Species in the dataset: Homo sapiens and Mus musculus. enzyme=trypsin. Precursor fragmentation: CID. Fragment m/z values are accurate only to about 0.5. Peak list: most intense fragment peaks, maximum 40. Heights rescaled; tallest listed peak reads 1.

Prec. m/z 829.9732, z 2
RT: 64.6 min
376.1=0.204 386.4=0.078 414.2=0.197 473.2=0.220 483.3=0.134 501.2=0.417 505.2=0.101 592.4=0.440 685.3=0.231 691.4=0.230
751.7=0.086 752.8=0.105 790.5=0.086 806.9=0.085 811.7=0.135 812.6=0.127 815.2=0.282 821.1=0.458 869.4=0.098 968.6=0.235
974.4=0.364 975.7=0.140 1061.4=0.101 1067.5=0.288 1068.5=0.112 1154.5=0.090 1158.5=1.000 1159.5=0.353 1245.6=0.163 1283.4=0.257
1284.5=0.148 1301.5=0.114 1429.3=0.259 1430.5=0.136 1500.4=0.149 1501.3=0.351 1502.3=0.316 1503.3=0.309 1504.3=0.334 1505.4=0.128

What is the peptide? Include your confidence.
[TMT6plex]-PSSPSPSVVSEK[TMT6plex]
Confidence in the match: 99%

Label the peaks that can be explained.
376.1 [y(1)]; 386.4 [a(2)]; 414.2 [b(2)]; 473.2 [a(3)]; 483.3 [b(3)-H2O]; 501.2 [b(3)]; 505.2 [y(2)]; 592.4 [y(3)]; 685.3 [b(5)]; 691.4 [y(4)]; 790.5 [y(5)]; 821.1 [p-H2O^2]; 869.4 [b(7)]; 968.6 [b(8)]; 974.4 [y(7)]; 1061.4 [y(8)]; 1067.5 [b(9)]; 1068.5 [b(9) 13C]; 1154.5 [b(10)]; 1158.5 [y(9)]; 1159.5 [y(9) 13C]; 1245.6 [y(10)]

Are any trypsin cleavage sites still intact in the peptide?
None were missed.

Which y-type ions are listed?
y1, y2, y3, y4, y5, y7, y8, y9 and y10.

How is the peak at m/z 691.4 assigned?
m/z 691.4 is y(4): the last 4 residues (VSEK), charge 1+.

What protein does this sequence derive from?
Calcium-dependent secretion activator 1 (CADPS, Q9ULU8, Homo sapiens), residues 89 to 100; the same sequence is also encoded elsewhere (other genes: 1).